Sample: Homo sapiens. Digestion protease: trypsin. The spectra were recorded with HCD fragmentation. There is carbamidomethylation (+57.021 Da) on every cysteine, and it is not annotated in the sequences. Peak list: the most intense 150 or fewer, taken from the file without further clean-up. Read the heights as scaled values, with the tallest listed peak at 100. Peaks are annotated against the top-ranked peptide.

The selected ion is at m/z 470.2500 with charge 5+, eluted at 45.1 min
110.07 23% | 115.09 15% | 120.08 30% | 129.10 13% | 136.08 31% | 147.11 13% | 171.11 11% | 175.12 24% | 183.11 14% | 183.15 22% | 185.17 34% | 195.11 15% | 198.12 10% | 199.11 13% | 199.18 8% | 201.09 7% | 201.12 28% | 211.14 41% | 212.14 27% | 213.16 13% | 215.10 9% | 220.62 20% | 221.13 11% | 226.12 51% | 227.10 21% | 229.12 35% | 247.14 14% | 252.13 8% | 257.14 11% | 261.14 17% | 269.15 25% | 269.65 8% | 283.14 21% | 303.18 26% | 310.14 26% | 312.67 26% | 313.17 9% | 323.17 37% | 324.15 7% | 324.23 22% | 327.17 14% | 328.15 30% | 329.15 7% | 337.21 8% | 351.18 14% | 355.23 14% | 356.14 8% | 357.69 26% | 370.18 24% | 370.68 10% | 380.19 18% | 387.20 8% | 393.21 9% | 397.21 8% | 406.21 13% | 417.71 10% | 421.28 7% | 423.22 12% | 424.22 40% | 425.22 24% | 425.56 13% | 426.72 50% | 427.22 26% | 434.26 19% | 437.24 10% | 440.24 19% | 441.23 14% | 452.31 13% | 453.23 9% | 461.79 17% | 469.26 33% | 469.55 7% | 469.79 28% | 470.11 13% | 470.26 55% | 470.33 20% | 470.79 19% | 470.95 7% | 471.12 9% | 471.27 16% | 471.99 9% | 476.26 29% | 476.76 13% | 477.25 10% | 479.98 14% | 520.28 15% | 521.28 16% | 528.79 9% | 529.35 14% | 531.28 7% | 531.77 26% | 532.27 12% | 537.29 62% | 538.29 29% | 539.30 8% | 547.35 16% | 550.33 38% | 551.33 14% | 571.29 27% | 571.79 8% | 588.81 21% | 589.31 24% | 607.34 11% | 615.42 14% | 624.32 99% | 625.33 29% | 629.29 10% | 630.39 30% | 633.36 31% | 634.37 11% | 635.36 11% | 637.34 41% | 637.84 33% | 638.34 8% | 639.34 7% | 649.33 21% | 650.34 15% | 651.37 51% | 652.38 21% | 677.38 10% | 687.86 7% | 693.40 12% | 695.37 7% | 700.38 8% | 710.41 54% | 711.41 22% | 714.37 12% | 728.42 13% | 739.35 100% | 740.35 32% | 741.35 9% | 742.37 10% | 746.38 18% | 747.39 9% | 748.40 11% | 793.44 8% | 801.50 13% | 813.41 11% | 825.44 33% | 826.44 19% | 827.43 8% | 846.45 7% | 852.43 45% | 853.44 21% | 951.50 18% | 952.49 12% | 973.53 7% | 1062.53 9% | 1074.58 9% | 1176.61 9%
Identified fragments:
ion	m/z
y6	739.35
y5	624.32
y4	537.29
b6	651.37
int. PQ	226.12
y7++	426.72
y7	852.43
y11++	637.34
b2	211.14
int. TPPQ	424.22
b5	550.33
int. PPQ	323.17
int. LD	229.12
int. VL-CO	185.17
y11++ iso1	637.84
y6 iso1	740.35
b6-H2O	633.36
int. PET	328.15
y5 iso1	625.33
y4 iso1	538.29
y8++	476.26
int. LD-CO	201.12
y7++ iso1	427.22
y5++	312.67
y9-NH3++	531.77
int. PET-H2O	310.14
y2	303.18
y4++	269.15
y10++ iso1	589.31
y1	175.12
int. TPPQ iso1	425.22
y6++	370.18
immonium H	110.07
b3	324.23
a2	183.15
b6 iso1	652.38
y10++	588.81
int. PQTPPQ	649.33
y7 iso1	853.44
int. PE	227.10
y3++	220.62
y3	440.24
y8	951.50
int. PPQTP	521.28
int. PP	195.11
int. PQTPPQ iso1	650.34
int. IPET	441.23
b5 iso1	551.33
int. PQT	327.17
int. VL	213.16
y8++ iso1	476.76
int. TP	199.11
y9-NH3++ iso1	532.27
b6-H2O iso1	634.37
int. TP-CO	171.11
y8++ iso2	477.25
y7-H2O++	417.71
y6++ iso1	370.68
int. PIPE	437.24
int. PQ-CO	198.12
y9-NH3	1062.53
b10	1074.58
y10	1176.61
y5++ iso1	313.17
y6 iso2	741.35
y4 iso2	539.30
y11++ iso2	638.34
y4++ iso1	269.65
b9	973.53
y9-H2O++	531.28
y12++	687.86
b4	421.28
int. PET iso1	329.15
Putative peptide: IPIPETPPQTPPQVLDSPHQR (90%)
Elemental formula: C105H167N29O32 | Calculated mass: 2346.2332 Da | Matched intensity: 60% | Protein's organism: Homo sapiens | Measured neutral mass: 2346.214 Da | Order not shown by the fragments: I1-P2, P7-Q9, P12-Q13